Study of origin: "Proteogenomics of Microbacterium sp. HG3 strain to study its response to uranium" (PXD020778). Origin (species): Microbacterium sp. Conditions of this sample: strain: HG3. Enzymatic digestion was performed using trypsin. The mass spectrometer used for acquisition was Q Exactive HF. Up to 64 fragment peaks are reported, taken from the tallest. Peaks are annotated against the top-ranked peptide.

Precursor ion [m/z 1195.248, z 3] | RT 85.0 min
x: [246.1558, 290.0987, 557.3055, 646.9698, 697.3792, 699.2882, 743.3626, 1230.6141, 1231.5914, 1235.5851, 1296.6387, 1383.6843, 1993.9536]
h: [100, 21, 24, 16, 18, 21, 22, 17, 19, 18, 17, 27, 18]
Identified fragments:
ion	m/z
y2	246.16
int(SDS)	290.10
y5	557.31
y7	743.36
y12	1296.64
y13	1383.68
y19	1993.95
Hits:
1. AVSDSSSTVAETTQIIGTAAYFSPEQAKGEPVDAR (0.60)
Neutral mass: 3582.722 Da